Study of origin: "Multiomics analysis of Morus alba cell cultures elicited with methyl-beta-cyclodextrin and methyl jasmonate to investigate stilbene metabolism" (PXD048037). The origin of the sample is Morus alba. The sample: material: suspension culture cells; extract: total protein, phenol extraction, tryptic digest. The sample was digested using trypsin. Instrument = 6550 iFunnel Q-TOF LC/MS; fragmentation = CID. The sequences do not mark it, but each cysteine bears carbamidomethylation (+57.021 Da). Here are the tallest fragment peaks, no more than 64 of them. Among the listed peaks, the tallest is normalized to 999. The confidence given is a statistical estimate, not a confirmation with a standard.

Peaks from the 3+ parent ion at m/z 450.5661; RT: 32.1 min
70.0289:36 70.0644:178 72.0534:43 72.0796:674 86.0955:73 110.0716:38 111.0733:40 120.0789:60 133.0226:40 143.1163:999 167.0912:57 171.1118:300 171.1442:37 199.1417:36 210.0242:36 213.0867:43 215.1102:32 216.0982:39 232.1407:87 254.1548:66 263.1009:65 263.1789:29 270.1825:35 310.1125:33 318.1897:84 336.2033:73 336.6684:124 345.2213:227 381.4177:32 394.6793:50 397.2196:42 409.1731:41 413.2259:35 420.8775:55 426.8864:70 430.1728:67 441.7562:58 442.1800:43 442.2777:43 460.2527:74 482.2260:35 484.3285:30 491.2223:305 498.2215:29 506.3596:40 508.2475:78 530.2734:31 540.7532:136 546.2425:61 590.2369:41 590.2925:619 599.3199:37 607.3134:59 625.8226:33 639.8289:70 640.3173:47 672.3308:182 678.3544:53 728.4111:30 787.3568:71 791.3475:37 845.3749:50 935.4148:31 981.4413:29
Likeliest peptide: AVVVHGDPDDLGR (confident)
Chemical formula: C57H92N18O20 | Calculated mass: 1348.6735 Da | Error: +2.2 ppm | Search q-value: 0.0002 | Source protein: superoxide dismutase (L484_010230, W9RSS6) | Observed mass: 1348.676 Da
Fragment matches: 70.0644 -> P immonium, 72.0796 -> V immonium, 86.0955 -> L/I immonium, 110.0716 -> H immonium, 143.1163 -> a2+, 171.1118 -> b2+, 213.0867 -> internal DP, 215.1102 -> y2-NH3+, 232.1407 -> y2+, 270.1825 -> b3+, 310.1125 -> internal HGD, 336.2033 -> internal VVH, 336.6684 -> y6++, 345.2213 -> y3+, 426.8864 -> y12+++, 460.2527 -> y4+, 482.2260 -> y9-H2O++, 491.2223 -> y9++, 498.2215 -> internal PDDLG, 540.7532 -> y10++, 590.2925 -> y11++, 639.8289 -> y12++, 672.3308 -> y6+, 678.3544 -> b7+, 787.3568 -> y7+, 981.4413 -> y9+